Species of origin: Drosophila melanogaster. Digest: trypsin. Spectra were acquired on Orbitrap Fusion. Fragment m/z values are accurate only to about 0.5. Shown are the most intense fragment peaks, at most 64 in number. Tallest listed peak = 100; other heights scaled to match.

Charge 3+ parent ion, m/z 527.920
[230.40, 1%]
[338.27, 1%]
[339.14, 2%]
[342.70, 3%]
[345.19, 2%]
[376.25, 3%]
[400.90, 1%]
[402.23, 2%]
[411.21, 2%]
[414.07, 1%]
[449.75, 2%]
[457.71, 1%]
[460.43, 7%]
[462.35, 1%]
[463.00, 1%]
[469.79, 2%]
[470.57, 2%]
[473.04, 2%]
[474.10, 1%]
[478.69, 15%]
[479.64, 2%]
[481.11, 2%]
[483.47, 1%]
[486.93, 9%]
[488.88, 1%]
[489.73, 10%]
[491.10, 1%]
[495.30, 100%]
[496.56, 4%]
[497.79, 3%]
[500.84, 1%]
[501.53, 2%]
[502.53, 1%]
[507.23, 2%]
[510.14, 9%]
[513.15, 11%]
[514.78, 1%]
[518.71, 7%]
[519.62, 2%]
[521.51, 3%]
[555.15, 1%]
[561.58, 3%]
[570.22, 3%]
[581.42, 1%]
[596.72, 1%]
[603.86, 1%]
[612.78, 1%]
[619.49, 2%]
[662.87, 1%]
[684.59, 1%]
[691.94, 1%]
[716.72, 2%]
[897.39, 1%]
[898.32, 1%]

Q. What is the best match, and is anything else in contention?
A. (tmt)-DDS(ph)RDNGHK(tmt)
Probability correct: 0.99

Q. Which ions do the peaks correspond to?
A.
342.70	y(4)++
376.25	y(1)
449.75	b(5)++
460.43	b(2)
478.69	y(6)++
495.30	prec-H3PO4+++
513.15	y(2) or y(7)-H3PO4++
561.58	y(7)++

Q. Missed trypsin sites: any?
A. 1, namely after R4.

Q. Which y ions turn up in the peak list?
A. y1, y4, y6 and y7.

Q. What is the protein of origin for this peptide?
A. FACT complex subunit spt16 (dre4, Q8IRG6), residues 1069 to 1077.

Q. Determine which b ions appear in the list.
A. b2 and b5.